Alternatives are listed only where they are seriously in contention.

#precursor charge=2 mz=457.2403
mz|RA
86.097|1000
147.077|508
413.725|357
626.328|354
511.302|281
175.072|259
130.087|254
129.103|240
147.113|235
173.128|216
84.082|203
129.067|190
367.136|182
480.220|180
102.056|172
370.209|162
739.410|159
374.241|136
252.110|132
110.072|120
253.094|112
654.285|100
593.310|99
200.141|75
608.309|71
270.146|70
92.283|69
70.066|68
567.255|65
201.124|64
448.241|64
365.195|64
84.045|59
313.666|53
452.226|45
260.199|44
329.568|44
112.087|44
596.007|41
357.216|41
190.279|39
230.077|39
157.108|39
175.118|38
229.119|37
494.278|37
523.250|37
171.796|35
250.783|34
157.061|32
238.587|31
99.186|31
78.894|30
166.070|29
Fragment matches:
* 147.113 = y1
* 260.199 = y2
* 374.241 = y3
* 511.302 = y4
* 626.328 = y5
* 313.666 = y5 2+
* 739.410 = y6
* 370.209 = y6 2+
* 413.725 = y7 2+
* 175.072 = b2
* 654.285 = b6
* 129.103 = y1-H2O
* 130.087 = y1-NH3
* 357.216 = y3-NH3
* 494.278 = y4-NH3
* 157.061 = b2-H2O
* 270.146 = b3-H2O
* 147.077 = a2
* 448.241 = prec-H2O 2+
* 173.128 = int SL-CO
* 201.124 = int SL
* 229.119 = int LD
* 252.110 = int HN
* 253.094 = int DH
* 365.195 = int HNI
* 367.136 = int DHN
* 480.220 = int LDHN
* 84.082 = imm(K-NH3)
* 86.097 = imm(L/I)
* 110.072 = imm(H)
Possible sequences:
#1 SSLDHNIK 99%
Modified residues: none
Formula: C38H64N12O14
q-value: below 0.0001
Source protein: 4-dimethylallyltryptophan N-methyltransferase (FUG_LOCUS684, A0A4E9DI29)
Position in protein: 130-137
Observed mass: 912.466 Da
Stretches of unproven order: none

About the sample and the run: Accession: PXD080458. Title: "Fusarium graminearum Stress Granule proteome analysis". The sample was obtained from Fusarium graminearum. The sample: extract: stress granule-enriched fraction. The proteins underwent trypsin digestion. Which instrument? Q Exactive.